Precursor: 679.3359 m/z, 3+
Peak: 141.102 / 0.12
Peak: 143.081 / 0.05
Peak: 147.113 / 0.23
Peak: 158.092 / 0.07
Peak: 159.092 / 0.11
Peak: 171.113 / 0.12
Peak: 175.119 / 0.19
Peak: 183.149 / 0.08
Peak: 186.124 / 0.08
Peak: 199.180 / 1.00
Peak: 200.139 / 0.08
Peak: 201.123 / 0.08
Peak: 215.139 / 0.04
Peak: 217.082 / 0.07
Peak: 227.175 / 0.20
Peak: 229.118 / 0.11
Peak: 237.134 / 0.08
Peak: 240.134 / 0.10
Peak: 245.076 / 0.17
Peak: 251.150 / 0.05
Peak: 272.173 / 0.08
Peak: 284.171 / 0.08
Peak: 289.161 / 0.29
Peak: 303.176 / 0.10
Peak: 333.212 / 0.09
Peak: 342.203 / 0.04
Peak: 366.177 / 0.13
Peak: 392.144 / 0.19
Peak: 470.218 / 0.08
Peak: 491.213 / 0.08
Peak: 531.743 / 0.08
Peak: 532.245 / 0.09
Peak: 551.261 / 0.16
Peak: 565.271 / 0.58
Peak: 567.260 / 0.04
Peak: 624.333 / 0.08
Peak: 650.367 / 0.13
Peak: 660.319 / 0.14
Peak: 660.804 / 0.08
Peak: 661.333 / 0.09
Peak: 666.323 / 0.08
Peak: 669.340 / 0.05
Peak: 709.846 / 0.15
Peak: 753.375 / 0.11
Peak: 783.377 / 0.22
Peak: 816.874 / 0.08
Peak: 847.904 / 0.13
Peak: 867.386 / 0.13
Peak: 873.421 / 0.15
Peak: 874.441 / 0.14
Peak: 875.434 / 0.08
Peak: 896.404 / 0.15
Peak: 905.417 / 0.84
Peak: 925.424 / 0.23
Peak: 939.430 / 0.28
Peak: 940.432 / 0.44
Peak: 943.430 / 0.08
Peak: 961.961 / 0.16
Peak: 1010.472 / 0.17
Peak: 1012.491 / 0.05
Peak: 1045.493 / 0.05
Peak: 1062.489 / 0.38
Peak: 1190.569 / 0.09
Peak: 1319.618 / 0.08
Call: LIDEFVEKHGDEYQSVK
Est. probability: 99%
Not ruled out: nothing close
Mods: none; Chemical formula: C91H138N22O31; Calculated monoisotopic mass: 2034.9898 Da; Share of listed intensity explained: 52%; Cleavages seen: 13 of 16; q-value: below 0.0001; Neutral mass: 2034.986 Da; Order taken from the database: G10-D11, Y13-Q14, S15-V16
Peaks accounted for:
Peak: 141.102 / 0.12 n/a
Peak: 143.081 / 0.05 n/a
Peak: 147.113 / 0.23 y1
Peak: 158.092 / 0.07 n/a
Peak: 159.092 / 0.11 n/a
Peak: 171.113 / 0.12 n/a
Peak: 175.119 / 0.19 n/a
Peak: 183.149 / 0.08 n/a
Peak: 186.124 / 0.08 n/a
Peak: 199.180 / 1.00 a2
Peak: 200.139 / 0.08 n/a
Peak: 201.123 / 0.08 ID-28 internal
Peak: 215.139 / 0.04 n/a
Peak: 217.082 / 0.07 DE-28 internal
Peak: 227.175 / 0.20 b2
Peak: 229.118 / 0.11 ID internal
Peak: 237.134 / 0.08 n/a
Peak: 240.134 / 0.10 n/a
Peak: 245.076 / 0.17 DE internal
Peak: 251.150 / 0.05 n/a
Peak: 272.173 / 0.08 n/a
Peak: 284.171 / 0.08 n/a
Peak: 289.161 / 0.29 n/a
Peak: 303.176 / 0.10 n/a
Peak: 333.212 / 0.09 y3
Peak: 342.203 / 0.04 b3
Peak: 366.177 / 0.13 n/a
Peak: 392.144 / 0.19 DEF internal
Peak: 470.218 / 0.08 n/a
Peak: 491.213 / 0.08 DEFV internal
Peak: 531.743 / 0.08 y9^2
Peak: 532.245 / 0.09 y9^2+i
Peak: 551.261 / 0.16 n/a
Peak: 565.271 / 0.58 n/a
Peak: 567.260 / 0.04 n/a
Peak: 624.333 / 0.08 y5
Peak: 650.367 / 0.13 n/a
Peak: 660.319 / 0.14 y11^2
Peak: 660.804 / 0.08 n/a
Peak: 661.333 / 0.09 n/a
Peak: 666.323 / 0.08 n/a
Peak: 669.340 / 0.05 n/a
Peak: 709.846 / 0.15 y12^2
Peak: 753.375 / 0.11 y6
Peak: 783.377 / 0.22 y13^2
Peak: 816.874 / 0.08 n/a
Peak: 847.904 / 0.13 y14^2
Peak: 867.386 / 0.13 n/a
Peak: 873.421 / 0.15 n/a
Peak: 874.441 / 0.14 n/a
Peak: 875.434 / 0.08 n/a
Peak: 896.404 / 0.15 y15-18^2
Peak: 905.417 / 0.84 y15^2
Peak: 925.424 / 0.23 y8
Peak: 939.430 / 0.28 n/a
Peak: 940.432 / 0.44 n/a
Peak: 943.430 / 0.08 n/a
Peak: 961.961 / 0.16 y16^2
Peak: 1010.472 / 0.17 n/a
Peak: 1012.491 / 0.05 n/a
Peak: 1045.493 / 0.05 n/a
Peak: 1062.489 / 0.38 y9
Peak: 1190.569 / 0.09 y10
Peak: 1319.618 / 0.08 y11

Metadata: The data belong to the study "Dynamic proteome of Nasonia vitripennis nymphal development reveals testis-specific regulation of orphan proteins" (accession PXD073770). Species sampled: Nasonia vitripennis. The protease used was trypsin. Acquisition instrument: Q Exactive HF.